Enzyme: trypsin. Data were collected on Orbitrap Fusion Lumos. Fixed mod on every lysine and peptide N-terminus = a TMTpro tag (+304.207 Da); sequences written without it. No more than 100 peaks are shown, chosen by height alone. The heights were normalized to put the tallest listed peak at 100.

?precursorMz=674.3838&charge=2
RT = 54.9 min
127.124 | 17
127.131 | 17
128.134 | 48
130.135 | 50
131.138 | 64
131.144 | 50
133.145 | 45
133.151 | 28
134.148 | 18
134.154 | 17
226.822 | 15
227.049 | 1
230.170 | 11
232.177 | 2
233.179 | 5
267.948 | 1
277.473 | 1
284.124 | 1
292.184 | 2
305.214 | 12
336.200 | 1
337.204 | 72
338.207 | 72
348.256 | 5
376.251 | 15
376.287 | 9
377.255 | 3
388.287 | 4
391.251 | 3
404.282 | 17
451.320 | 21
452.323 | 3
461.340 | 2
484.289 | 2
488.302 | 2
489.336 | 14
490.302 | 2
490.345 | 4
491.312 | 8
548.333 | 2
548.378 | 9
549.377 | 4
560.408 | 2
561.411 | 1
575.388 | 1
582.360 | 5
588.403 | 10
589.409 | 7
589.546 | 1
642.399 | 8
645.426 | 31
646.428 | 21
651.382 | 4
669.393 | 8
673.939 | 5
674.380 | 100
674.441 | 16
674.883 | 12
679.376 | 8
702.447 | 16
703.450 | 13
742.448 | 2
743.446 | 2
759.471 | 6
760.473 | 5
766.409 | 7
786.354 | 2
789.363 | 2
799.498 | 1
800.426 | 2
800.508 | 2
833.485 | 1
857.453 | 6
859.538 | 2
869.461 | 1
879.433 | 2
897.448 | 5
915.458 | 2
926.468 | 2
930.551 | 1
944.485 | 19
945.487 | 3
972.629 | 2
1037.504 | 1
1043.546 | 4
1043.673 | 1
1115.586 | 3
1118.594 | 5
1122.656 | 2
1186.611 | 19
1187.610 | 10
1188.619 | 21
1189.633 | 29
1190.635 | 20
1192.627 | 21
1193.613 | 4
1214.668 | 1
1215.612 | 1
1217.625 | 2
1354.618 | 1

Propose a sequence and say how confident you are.
VSGMSMK
Chance of being right: 99%

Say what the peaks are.
- 127.12: tag reporter
- 127.13: tag reporter
- 128.13: tag reporter
- 130.14: tag reporter
- 131.14: tag reporter
- 131.14: tag reporter
- 133.15: tag reporter
- 133.15: tag reporter
- 134.15: tag reporter
- 134.15: tag reporter
- 305.21: cleaved tag
- 376.29: a1
- 404.28: b1
- 451.32: y1
- 452.32: y1+i
- 491.31: b2
- 548.33: b3
- 582.36: y2
- 651.38: y3-H2O
- 669.39: y3
- 674.38: precursor²⁺
- 674.88: precursor²⁺+i
- 679.38: b4
- 766.41: b5
- 800.43: y4
- 857.45: y5
- 879.43: b6-H2O
- 897.45: b6
- 926.47: y6-H2O
- 944.49: y6
- 945.49: y6+i
Likely interfering peptide: ALVNPPK (2+, m/z 673.94): b2 489.34, b3 588.40, y3 645.43, b4 702.45, y4 759.47, b5 799.50